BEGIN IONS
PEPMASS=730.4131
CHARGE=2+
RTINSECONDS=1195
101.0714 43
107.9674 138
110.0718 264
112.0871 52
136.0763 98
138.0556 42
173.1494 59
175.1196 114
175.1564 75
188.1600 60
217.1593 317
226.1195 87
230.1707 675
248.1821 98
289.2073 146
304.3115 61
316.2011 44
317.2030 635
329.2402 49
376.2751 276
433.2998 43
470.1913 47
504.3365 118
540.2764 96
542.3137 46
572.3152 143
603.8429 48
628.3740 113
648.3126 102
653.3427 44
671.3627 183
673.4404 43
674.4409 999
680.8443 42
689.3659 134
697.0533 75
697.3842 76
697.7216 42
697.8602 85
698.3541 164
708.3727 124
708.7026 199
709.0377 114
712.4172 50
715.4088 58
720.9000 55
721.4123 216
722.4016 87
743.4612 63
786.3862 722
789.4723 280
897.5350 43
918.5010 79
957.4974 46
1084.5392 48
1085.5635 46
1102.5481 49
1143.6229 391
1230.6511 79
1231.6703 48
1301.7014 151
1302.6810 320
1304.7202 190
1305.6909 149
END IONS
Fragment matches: [(674.4409, "y4+"), (786.3862, "b5+"), (230.1707, "intact tag"), (317.2030, "b1+"), (1143.6229, "y8+"), (789.4723, "y5+"), (376.2751, "y1+"), (721.4123, "prec-H2O++"), (671.3627, "b4+"), (289.2073, "a1+"), (572.3152, "y8++"), (504.3365, "y2+"), (226.1195, "internal-PQ"), (918.5010, "y6+"), (1084.5392, "b8+"), (470.1913, "internal-PQEN[Deamidated]"), (542.3137, "b3+"), (653.3427, "b4-H2O+"), (101.0714, "immonium Q")]
First choice: [TMT6plex]-SPQEN[Deamidated]GIQK[TMT6plex]
Confidence: high, 99%
Could also be: nothing close
Monoisotopic mass: 1458.8084 Da
Mass error: +2.2 ppm
Intensity explained: 54%
Cleavages seen: 6 of 8
From protein: Oxysterol-binding protein (Osbpl2, A6KMB6)
Location: 50-58
Organism: Rattus norvegicus
Precursor neutral mass: 1458.812 Da
Order taken from the database: P2-Q3, G6-I7

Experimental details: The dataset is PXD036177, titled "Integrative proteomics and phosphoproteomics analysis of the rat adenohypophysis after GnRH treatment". Taxonomy: Rattus norvegicus. Conditions of this sample: material: adenohypophysis; multiplexed conditions: negative control and GnRH (gonadorelin) treated. Protein cleavage by trypsin. Note that the data were acquired on Q Exactive HF with HCD fragmentation.